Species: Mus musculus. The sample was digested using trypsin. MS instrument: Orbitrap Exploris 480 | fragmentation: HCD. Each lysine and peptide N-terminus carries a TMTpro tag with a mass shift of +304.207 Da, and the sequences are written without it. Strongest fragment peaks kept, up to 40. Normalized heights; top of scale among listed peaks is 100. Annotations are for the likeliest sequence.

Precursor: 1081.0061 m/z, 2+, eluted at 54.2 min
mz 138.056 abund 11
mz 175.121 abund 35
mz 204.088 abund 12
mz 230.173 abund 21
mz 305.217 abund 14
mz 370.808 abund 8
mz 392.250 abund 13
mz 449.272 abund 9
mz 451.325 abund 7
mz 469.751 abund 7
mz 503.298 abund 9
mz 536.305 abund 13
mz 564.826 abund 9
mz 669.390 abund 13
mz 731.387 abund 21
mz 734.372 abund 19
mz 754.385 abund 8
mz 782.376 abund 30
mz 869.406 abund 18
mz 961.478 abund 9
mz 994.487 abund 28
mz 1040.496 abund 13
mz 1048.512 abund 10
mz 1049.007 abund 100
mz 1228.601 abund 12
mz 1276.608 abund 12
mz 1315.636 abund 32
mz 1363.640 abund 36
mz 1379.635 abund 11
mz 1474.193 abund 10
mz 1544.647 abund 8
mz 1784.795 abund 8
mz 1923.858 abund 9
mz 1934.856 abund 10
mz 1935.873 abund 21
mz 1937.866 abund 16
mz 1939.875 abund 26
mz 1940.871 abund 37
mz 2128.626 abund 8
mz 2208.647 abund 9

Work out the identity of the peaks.
ion	m/z
y1	175.12
cleaved tag	305.22
b1	392.25
b2	449.27
y4	503.30
b3	536.31
y6	731.39
b5	782.38
b6	869.41
y8	961.48
y9	1048.51
p-64^2	1049.01
y11-64	1228.60
y12-64	1315.64
y12	1379.64

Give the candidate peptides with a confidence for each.
#1 SGSMDSPM[Oxidation]STENNSQLR (98%)

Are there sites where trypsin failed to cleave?
Count: 0.

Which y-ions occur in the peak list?
y1, y4, y6, y8, y9 and y12.